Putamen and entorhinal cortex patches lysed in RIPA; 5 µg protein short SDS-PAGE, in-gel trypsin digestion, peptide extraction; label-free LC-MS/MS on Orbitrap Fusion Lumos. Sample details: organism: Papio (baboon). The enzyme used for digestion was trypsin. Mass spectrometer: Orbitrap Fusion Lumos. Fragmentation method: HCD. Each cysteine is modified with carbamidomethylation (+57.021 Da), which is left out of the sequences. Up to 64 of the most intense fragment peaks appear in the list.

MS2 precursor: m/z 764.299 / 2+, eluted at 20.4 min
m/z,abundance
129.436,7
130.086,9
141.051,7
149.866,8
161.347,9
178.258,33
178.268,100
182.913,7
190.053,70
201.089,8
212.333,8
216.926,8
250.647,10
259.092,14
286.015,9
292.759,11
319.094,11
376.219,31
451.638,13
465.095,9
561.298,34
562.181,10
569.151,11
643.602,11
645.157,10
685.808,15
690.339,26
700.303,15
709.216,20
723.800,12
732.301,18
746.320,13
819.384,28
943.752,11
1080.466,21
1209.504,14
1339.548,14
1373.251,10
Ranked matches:
#1 [Acetyl]-M[Oxidation]EENM[Oxidation]EEGQTQK (99%)
Chemical formula: C58H94N16O28S2
Monoisotopic mass: 1526.5865 Da
Bond coverage: 8 of 11
Protein: Neuronal membrane glycoprotein M6-a (GPM6A, A0A8I5MVU4)
Location: 1-12
Stretches of unproven order: G8-Q9, T10-K12
Labelled peaks: 130.086 [y1-NH3]; 190.053 [b1]; 259.092 [int. EE]; 319.094 [b2]; 376.219 [y3]; 561.298 [y5]; 562.181 [b4]; 690.339 [y6]; 709.216 [b5]; 732.301 [p-CH4SO²⁺]; 819.384 [y7]; 1080.466 [y9]; 1209.504 [y10]